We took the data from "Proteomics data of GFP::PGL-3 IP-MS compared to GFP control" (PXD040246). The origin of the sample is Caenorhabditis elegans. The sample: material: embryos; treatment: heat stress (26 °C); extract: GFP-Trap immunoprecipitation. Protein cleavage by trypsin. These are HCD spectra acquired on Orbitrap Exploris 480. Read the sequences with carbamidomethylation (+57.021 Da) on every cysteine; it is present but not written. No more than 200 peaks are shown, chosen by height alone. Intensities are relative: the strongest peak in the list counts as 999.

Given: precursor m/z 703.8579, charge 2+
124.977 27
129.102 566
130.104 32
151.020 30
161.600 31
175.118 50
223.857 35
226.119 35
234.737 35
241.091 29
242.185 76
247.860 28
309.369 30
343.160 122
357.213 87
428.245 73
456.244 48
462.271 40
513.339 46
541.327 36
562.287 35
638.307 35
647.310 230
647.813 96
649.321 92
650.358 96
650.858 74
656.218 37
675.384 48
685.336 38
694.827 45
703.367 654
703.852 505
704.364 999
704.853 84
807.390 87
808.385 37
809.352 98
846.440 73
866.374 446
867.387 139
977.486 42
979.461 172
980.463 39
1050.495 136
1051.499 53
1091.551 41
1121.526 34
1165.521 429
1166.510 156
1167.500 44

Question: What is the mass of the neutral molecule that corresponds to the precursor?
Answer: 1405.701 Da, the result of (m/z minus 1.00728) times 2.

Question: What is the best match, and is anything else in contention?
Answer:
1. IKDALGCSASASAR [99%]

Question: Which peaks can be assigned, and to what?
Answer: 175.12 (y1) | 242.19 (b2) | 357.21 (b3) | 428.25 (b4) | 513.34 (a5) | 541.33 (b5) | 562.29 (y6) | 638.31 (y13-H2O^2) | 647.31 (y13^2) | 647.81 (y13^2 M+1) | 649.32 (y7) | 703.85 (parent^2) | 809.35 (y8) | 866.37 (y9) | 979.46 (y10) | 980.46 (y10 M+1) | 1050.50 (y11) | 1051.50 (y11 M+1) | 1165.52 (y12)